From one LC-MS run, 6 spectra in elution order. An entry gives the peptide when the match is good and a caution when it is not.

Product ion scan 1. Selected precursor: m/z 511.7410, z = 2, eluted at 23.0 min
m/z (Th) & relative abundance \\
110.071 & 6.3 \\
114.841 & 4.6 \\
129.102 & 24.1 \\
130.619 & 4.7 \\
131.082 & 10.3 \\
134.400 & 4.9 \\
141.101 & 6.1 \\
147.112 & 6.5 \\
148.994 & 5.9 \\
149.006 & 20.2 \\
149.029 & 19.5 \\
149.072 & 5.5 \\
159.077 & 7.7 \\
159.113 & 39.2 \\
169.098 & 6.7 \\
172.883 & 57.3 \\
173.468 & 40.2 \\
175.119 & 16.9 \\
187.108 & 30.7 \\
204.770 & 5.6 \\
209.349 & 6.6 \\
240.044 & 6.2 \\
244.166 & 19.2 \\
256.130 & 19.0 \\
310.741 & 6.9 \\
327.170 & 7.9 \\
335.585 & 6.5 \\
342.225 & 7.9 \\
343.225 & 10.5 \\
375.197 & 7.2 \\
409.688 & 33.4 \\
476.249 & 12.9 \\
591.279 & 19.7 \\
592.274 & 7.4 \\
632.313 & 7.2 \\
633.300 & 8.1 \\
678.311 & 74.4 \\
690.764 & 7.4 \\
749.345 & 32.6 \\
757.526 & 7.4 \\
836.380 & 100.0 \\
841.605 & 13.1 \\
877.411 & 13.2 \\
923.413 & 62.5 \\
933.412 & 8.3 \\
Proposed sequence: VSSASS[Formyl]TAER, 0.85; alternatively other, 0.15
Fragment assignments:
y8+ 836.380
y6+ 678.311
y9+ 923.413
a2+ 159.113
y8-H2O++ 409.688
y7+ 749.345
b2+ 187.108
y5+ 591.279
b3-H2O+ 256.130
y1+ 175.119
y4+ 476.249
int. SA-CO 131.082
b4-H2O+ 327.170
int. SA 159.077
y3+ 375.197
b2-H2O+ 169.098

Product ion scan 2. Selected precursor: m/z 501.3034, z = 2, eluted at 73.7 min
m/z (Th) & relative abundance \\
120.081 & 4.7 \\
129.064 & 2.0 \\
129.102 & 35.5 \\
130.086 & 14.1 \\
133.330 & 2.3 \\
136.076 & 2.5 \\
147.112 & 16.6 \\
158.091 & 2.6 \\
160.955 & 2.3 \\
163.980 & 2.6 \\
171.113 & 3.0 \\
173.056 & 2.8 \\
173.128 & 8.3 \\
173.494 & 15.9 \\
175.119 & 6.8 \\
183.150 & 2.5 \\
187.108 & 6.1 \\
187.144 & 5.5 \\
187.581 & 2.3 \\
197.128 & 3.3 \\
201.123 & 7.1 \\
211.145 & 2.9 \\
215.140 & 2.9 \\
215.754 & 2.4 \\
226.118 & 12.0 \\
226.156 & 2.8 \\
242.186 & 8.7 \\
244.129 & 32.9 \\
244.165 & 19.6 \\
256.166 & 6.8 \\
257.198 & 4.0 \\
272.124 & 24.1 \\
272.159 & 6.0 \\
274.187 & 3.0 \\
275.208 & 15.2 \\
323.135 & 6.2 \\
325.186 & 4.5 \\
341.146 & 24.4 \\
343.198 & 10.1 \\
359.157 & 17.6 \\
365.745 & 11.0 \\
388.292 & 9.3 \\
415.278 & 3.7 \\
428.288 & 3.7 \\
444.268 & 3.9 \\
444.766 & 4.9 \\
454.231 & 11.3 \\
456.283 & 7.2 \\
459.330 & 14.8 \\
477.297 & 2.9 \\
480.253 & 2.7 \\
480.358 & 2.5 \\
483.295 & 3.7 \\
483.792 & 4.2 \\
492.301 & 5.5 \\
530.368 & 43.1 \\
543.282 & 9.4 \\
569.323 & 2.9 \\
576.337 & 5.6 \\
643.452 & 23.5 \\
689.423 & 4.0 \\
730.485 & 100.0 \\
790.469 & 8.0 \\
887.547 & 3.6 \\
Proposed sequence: [Formyl]-SGVSLAALKK, 0.85; alternatively other, 0.15
Fragment assignments:
y7+ 730.485
y5+ 530.368
y1-H2O+ 129.102
a3+ 244.129
b4-H2O+ 341.146
b3+ 272.124
y6+ 643.452
b4+ 359.157
y1+ 147.112
y2+ 275.208
y4+ 459.330
y1-NH3+ 130.086
b5-H2O+ 454.231
y7++ 365.745
int. SLAA 343.198
b6+ 543.282
y3+ 388.292
int. LK 242.186
int. SL-CO 173.128
int. SL 201.123
int. LAA 256.166
int. VS 187.108
int. SLA 272.159
precursor-H2O++ 492.301
y2-H2O+ 257.198
y8++ 415.278
b2+ 173.056

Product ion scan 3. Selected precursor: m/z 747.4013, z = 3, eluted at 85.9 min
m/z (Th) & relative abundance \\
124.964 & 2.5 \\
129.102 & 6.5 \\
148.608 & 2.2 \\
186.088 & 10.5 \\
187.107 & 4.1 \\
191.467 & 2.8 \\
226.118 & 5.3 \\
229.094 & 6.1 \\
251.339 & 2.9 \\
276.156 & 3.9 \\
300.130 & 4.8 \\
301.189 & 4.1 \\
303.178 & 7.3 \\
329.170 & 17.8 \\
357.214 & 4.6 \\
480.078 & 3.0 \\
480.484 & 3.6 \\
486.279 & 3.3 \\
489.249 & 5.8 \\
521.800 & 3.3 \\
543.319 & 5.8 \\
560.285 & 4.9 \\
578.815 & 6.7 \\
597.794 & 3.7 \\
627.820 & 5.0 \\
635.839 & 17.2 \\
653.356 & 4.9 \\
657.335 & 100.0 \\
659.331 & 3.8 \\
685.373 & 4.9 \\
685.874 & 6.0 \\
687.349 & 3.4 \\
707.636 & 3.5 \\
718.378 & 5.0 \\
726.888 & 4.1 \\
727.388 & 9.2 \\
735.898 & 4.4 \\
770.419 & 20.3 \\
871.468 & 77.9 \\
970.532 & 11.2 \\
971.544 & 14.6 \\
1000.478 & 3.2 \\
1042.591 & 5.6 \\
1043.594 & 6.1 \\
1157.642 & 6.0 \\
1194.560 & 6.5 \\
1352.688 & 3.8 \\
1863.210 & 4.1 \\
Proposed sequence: DKLK[Carboxymethyl]SELVANNVTLPAGEQR, 0.70; alternatively other, 0.30
Fragment assignments:
y6+ 657.335
y8+ 871.468
y7+ 770.419
y6++ 329.170
b11++ 635.839
b8+ 971.544
y9+ 970.532
int. AN 186.088
b13-NH3++ 727.388
y2+ 303.178
b10++ 578.815
b9+ isotope 1043.594
int. NN 229.094
b12++ isotope 685.874
b4+ 543.319
y4+ 489.249
b9+ 1042.591
b2-H2O+ 226.118
b12++ 685.373
y5+ 560.285
int. ANN 300.130
b3+ 357.214
b13++ 735.898
b13-H2O++ 726.888
b12-NH3+ 1352.688
b8++ 486.279
b9++ 521.800

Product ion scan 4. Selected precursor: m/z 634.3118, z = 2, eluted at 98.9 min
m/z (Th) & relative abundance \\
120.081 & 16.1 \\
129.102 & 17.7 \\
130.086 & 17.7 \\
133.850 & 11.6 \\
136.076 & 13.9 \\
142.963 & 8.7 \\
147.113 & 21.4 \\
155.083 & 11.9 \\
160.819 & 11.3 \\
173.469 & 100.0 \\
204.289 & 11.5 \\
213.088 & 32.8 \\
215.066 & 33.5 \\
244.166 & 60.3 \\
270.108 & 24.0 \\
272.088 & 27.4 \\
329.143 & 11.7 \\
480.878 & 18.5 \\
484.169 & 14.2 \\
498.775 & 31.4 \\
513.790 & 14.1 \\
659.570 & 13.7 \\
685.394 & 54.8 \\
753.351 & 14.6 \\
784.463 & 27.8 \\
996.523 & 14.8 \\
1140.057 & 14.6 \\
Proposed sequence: [Formyl]-GEGPDVDVNLPK, 0.90
Fragment assignments:
y2+ 244.166
y6+ 685.394
b2+ 215.066
int. PD 213.088
y9++ 498.775
y7+ 784.463
b3+ 272.088
int. GPD 270.108
y1+ 147.113
y1-NH3+ 130.086
y1-H2O+ 129.102
y9+ 996.523
b5+ 484.169
int. GP 155.083

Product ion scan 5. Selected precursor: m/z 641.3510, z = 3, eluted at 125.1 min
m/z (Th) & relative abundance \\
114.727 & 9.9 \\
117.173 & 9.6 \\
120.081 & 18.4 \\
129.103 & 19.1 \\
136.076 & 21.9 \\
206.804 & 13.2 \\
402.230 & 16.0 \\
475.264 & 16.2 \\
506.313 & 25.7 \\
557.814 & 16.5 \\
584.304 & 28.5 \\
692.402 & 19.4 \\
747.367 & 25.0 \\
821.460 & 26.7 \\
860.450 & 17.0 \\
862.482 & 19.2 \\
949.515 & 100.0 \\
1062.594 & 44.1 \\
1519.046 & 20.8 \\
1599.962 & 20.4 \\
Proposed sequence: YPASTVQILGAEK[Carboxymethyl]ALFR, 0.40; alternatively other, 0.60
Fragment assignments:
y8+ 949.515
y9+ 1062.594
int. PASTVQ 584.304
y6+ 821.460
y4+ 506.313
b7+ 747.367
immonium Y 136.076
y5+ 692.402
immonium F 120.081
b8+ 860.450
y8++ 475.264
y6-H2O++ 402.230

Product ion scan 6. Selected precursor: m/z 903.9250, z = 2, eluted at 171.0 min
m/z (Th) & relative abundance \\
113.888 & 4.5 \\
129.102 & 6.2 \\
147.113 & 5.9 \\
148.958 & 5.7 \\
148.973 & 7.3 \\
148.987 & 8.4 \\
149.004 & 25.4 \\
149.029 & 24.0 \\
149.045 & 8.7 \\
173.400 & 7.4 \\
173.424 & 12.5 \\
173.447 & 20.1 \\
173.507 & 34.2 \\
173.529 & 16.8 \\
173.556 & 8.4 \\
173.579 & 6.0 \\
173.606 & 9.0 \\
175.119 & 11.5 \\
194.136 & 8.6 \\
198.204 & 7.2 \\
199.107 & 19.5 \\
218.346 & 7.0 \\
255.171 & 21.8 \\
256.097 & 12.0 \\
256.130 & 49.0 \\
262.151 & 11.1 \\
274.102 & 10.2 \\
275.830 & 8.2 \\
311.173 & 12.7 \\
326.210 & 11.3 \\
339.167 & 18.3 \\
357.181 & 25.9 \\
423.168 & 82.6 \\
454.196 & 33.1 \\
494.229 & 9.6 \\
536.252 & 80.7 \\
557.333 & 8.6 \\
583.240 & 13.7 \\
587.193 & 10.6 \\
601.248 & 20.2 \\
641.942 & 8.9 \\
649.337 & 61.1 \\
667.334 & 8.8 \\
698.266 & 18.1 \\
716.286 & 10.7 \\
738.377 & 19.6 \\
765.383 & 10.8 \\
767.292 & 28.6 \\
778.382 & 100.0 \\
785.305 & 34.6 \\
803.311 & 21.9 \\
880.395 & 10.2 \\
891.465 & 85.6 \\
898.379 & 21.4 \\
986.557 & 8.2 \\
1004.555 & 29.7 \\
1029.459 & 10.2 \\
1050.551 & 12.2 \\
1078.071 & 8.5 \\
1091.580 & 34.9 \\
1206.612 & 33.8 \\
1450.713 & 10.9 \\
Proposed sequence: [Formyl]-GLGTDEDSLIEIIC[Carboxymethyl]SR, 0.90
Fragment assignments:
y6+ 778.382
y7+ 891.465
y3+ 423.168
y4+ 536.252
y5+ 649.337
b3+ 256.130
y9+ 1091.580
b8-H2O+ 785.305
y10+ 1206.612
b5-H2O+ 454.196
y8+ 1004.555
b4+ 357.181
b8+ 803.311
b9-H2O+ 898.379
b6+ 601.248
b2+ 199.107
b4-H2O+ 339.167
b7-H2O+ 698.266
b6-H2O+ 583.240
y1+ 175.119
y2+ 262.151
b7+ 716.286

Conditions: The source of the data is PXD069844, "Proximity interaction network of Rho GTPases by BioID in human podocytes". Sample: Homo sapiens. Experimental condition: material: immortalized podocytes, streptavidin pulldown; treatment: BioID bait Rac1; genotype: nucleotide-free mutant. For digestion, trypsin was used. Measured on Orbitrap Fusion.